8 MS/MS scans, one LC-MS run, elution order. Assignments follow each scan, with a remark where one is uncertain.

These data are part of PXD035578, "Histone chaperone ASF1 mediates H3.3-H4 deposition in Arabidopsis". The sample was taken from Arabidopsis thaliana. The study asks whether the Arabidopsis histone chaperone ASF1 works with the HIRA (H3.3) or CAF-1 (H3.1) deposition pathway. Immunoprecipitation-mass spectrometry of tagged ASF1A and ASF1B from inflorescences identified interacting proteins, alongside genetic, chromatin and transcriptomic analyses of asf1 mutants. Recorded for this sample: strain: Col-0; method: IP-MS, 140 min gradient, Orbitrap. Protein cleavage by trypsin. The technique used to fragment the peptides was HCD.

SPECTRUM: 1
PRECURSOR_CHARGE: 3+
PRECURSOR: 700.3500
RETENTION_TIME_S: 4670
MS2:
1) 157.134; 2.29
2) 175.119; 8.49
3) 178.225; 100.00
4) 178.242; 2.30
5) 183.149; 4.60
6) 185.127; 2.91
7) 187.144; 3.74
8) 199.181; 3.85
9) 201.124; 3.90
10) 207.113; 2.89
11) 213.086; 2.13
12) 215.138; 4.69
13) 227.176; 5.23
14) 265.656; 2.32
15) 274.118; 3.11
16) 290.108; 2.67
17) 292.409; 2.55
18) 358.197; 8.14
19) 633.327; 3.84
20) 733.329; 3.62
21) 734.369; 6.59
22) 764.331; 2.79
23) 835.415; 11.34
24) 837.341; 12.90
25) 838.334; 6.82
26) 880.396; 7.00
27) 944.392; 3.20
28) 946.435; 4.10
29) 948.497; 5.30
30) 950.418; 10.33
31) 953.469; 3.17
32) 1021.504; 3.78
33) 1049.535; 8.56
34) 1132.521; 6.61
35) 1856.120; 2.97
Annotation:
- 175.119: y1
- 633.327: y5
- 734.369: y6
- 835.415: y7
- 948.497: y8
- 1049.535: y9
- 837.341: b7
- 950.418: b8
- 1132.521: b10-H2O
- 953.469: b17-H2O²⁺
Leading candidate: YRDTEGDLVTITTTDELR isolated at M+1
ID confidence: fairly confident
Next best: none
Cleavages seen: 8 of 17

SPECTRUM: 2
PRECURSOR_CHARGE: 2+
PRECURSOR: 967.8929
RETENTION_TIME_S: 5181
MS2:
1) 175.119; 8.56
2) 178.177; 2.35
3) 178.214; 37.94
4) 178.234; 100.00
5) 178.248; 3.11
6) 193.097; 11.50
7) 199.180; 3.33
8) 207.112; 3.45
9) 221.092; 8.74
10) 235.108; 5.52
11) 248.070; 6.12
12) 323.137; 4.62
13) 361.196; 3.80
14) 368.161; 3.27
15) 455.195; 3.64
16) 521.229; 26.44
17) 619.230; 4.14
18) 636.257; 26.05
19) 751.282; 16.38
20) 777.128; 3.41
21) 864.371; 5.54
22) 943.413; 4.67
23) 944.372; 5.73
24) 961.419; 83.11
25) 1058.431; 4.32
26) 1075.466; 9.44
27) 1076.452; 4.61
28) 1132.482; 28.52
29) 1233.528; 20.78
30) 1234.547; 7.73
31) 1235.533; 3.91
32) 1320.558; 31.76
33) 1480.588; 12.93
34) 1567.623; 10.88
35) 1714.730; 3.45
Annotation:
- 175.119: y1
- 361.196: y2
- 521.229: y3
- 636.257: y4
- 751.282: y5
- 864.371: y6
- 961.419: y7
- 1075.466: y8
- 1132.482: y9
- 1233.528: y10
- 1320.558: y11
- 1480.588: y12
- 1567.623: y13
- 221.092: b2
- 368.161: b3
- 455.195: b4
- 619.230: y4-NH3
- 943.413: y7-H2O
- 1058.431: y8-NH3
- 193.097: a2
- 207.112: int. FS-CO
- 235.108: int. FS
- 248.070: int. SC[Carbamidomethyl]
Leading candidate: GYFSC[Carbamidomethyl]STGNPIDDC[Carbamidomethyl]WR
ID confidence: confident
Next best: none
Cleavages seen: 14 of 15

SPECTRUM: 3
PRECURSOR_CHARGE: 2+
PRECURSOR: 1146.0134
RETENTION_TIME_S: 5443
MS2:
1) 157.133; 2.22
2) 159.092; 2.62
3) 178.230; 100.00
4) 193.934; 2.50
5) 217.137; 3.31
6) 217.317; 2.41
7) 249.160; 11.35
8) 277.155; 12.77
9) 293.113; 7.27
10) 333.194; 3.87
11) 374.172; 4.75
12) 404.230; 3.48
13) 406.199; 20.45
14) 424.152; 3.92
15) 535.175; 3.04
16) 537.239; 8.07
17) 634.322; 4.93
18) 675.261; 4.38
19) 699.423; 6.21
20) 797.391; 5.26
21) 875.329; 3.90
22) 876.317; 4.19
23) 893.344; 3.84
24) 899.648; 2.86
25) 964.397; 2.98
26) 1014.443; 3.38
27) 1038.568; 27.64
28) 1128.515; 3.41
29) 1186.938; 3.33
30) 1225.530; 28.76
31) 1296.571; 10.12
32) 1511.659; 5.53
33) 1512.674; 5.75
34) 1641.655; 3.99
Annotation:
- 333.194: y2
- 404.230: y3
- 634.322: y5
- 797.391: y6
- 1014.443: y8
- 1225.530: y10
- 1296.571: y11
- 1511.659: y13
- 277.155: b2
- 406.199: b3
- 537.239: b4
- 249.160: a2
- 374.172: int. EMI
- 424.152: int. YEM
- 159.092: Imm-W
- 1512.674: y13 13C
Leading candidate: LYEMIESQAPNGC[Carbamidomethyl]YTEAWK isolated at M+1
ID confidence: confident
Next best: none
Cleavages seen: 11 of 18

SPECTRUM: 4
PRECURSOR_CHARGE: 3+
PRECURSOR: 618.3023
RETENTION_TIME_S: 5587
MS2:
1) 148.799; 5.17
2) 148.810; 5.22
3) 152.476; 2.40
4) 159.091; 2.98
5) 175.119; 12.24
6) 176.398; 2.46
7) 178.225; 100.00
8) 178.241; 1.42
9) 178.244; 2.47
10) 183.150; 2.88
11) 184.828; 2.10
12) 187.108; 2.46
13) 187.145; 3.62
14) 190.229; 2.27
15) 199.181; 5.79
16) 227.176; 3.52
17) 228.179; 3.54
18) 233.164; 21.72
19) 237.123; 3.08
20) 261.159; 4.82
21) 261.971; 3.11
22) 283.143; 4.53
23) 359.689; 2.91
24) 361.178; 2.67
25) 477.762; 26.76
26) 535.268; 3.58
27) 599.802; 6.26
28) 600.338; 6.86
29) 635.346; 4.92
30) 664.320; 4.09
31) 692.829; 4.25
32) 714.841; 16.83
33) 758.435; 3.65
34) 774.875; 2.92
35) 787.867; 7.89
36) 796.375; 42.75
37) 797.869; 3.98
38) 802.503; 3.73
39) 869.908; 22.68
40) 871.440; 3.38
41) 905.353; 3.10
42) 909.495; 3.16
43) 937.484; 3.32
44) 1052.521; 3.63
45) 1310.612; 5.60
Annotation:
- 175.119: y1
- 635.346: y5
- 477.762: y7²⁺
- 535.268: y8²⁺
- 599.802: y9²⁺
- 664.320: y10²⁺
- 714.841: y11²⁺
- 796.375: y12²⁺
- 869.908: y13²⁺
- 261.159: b2
- 937.484: y7-NH3
- 1052.521: y8-NH3
- 1310.612: y10-NH3
- 787.867: y12-NH3²⁺
- 233.164: a2
Leading candidate: IFYTEEDYREFLAR isolated at M+1
ID confidence: confident
Next best: none
Cleavages seen: 9 of 13

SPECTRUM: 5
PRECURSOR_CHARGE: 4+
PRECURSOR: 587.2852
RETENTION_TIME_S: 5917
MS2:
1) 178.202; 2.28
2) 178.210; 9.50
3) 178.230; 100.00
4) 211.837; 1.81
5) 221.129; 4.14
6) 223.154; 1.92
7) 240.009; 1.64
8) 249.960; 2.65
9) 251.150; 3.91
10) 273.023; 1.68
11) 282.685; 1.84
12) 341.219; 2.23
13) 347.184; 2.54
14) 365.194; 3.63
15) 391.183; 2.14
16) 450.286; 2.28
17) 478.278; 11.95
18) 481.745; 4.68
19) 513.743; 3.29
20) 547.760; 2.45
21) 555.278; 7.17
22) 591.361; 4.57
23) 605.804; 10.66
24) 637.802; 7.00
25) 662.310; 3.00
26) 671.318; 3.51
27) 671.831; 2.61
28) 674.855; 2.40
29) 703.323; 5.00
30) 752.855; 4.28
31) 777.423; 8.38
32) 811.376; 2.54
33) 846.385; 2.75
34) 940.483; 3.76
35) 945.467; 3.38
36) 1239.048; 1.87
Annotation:
- 513.743: y9²⁺
- 637.802: y11²⁺
- 703.323: y12²⁺
- 251.150: b2
- 365.194: b3
- 478.278: b4
- 591.361: b5
- 777.423: b7
- 940.483: b8
- 481.745: y9-CH4SO²⁺
- 605.804: y11-CH4SO²⁺
- 671.318: y12-CH4SO²⁺
- 347.184: b3-H2O
- 223.154: a2
- 341.219: int. LNL
Leading candidate: HLNLIADYMTFSGGYRPM[Oxidation]SR isolated at M+1
ID confidence: fairly confident
Next best: none
Cleavages seen: 8 of 19

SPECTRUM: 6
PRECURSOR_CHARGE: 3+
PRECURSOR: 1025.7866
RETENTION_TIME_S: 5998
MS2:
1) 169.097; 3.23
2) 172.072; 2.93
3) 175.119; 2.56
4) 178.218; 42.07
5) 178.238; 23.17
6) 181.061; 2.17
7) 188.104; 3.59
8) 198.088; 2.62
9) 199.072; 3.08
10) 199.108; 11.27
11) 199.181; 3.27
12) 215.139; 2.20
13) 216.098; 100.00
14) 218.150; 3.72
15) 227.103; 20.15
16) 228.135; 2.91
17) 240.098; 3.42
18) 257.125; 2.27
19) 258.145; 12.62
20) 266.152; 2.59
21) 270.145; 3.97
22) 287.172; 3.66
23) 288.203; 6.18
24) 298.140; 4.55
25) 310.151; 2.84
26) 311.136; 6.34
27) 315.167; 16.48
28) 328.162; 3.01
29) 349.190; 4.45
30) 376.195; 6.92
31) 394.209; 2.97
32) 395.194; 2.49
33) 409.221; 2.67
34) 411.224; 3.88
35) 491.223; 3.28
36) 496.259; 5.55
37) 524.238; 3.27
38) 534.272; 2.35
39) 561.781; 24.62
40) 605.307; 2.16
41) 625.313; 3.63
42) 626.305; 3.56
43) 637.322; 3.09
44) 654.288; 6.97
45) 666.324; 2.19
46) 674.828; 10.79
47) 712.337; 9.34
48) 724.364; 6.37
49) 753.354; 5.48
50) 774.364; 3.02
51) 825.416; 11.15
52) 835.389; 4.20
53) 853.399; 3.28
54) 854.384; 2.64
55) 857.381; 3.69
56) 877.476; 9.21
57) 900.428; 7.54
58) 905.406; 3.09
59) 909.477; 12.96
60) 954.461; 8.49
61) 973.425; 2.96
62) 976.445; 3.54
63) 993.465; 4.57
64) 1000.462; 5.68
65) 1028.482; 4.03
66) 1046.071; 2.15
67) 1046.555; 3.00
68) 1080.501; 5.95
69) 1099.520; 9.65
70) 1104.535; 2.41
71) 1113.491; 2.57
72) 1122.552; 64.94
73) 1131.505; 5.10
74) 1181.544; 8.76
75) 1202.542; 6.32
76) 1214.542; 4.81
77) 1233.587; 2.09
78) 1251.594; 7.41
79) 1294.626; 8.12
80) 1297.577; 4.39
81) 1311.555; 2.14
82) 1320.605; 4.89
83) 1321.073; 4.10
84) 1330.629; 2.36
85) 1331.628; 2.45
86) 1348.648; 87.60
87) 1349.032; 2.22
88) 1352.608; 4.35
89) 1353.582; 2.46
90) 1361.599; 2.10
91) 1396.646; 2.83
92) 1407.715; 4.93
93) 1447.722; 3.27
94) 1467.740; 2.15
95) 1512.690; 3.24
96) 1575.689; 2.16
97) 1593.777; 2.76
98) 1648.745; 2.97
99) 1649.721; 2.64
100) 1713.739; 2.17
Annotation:
- 175.119: y1
- 376.195: y3
- 491.223: y4
- 654.288: y5
- 753.354: y6
- 900.428: y7
- 1028.482: y8
- 1099.520: y9
- 1214.542: y10
- 1361.599: y11
- 1575.689: y13
- 258.145: b3
- 1713.739: b16
- 857.381: b16²⁺
- 1297.577: y11-CH4SO
- 1396.646: y12-CH4SO
- 1648.745: y14-CH4SO
- 1113.491: b11-NH3
Leading candidate: SGILGENNN[Deamidated]MVTMHDVM[Oxidation]DAQFVYDNSR isolated at M+1
ID confidence: doubtful
Next best: SGILGENN[Deamidated]NMVTMHDVM[Oxidation]DAQFVYDNSR isolated at M+1 (doubtful); SGILGEN[Deamidated]NNMVTMHDVM[Oxidation]DAQFVYDNSR isolated at M+1 (doubtful); SGILGENNNMVTMHDVM[Oxidation]DAQFVYDNSR isolated at M+2 (doubtful)

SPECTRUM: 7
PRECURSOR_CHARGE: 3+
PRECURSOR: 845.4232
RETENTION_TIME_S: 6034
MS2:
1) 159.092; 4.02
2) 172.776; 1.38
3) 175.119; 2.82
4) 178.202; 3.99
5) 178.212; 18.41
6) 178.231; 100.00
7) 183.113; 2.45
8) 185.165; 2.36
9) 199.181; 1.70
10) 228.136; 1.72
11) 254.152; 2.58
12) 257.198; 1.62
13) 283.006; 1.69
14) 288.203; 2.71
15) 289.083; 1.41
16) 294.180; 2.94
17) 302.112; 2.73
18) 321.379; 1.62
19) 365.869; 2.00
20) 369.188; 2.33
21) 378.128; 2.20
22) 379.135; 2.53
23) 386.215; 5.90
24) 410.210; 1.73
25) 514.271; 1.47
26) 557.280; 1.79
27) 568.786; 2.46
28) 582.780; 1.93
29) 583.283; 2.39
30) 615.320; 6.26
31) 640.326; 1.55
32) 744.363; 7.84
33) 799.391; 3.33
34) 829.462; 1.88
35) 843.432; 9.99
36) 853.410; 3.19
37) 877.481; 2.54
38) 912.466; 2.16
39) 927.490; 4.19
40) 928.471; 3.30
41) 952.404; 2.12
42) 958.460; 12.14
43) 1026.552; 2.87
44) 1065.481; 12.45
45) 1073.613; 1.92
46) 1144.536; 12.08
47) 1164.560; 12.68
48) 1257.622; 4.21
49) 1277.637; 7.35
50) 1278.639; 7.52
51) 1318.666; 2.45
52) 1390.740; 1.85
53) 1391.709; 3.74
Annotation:
- 175.119: y1
- 386.215: y3
- 514.271: y4
- 615.320: y5
- 744.363: y6
- 843.432: y7
- 958.460: y8
- 1144.536: y9
- 1257.622: y10
- 853.410: b8
- 1065.481: b10
- 1164.560: b11
- 582.780: b11²⁺
- 1277.637: b12
- 369.188: y3-NH3
- 185.165: a2
- 159.092: Imm-W
- 583.283: b11²⁺ 13C
- 1278.639: b12 13C
Leading candidate: IVATHTDS[Formyl]PDVLIWDVETQPNR
ID confidence: doubtful
Next best: [Formyl]-IVATHTDSPDVLIWDVETQPNR (doubtful); IVAT[Formyl]HTDSPDVLIWDVETQPNR (doubtful); IVATHT[Formyl]DSPDVLIWDVETQPNR (doubtful)

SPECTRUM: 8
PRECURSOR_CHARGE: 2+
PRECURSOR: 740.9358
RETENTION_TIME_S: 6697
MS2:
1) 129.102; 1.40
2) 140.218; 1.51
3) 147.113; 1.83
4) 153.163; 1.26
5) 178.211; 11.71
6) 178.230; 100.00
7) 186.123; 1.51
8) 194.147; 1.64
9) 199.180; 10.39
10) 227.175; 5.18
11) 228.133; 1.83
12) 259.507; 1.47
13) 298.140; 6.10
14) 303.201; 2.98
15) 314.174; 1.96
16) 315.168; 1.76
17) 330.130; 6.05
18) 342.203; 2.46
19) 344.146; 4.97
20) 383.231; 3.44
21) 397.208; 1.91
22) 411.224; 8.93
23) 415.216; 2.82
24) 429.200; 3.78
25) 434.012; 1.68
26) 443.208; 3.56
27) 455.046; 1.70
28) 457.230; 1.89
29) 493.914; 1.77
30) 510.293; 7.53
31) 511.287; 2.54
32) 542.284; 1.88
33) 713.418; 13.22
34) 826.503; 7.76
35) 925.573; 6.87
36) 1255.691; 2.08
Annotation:
- 147.113: y1
- 303.201: y3
- 713.418: y7
- 826.503: y8
- 925.573: y9
- 227.175: b2
- 342.203: b3
- 457.230: b4
- 129.102: y1-H2O
- 186.123: y2-H2O
- 199.180: a2
- 298.140: int. PAE
- 314.174: int. DVV
- 330.130: int. DDV
- 344.146: int. LDD
- 411.224: int. LPAE
- 429.200: int. DDVV
- 510.293: int. PAEIV
Leading candidate: ILDDVVLPAEIVGK
ID confidence: confident
Next best: none
Cleavages seen: 8 of 13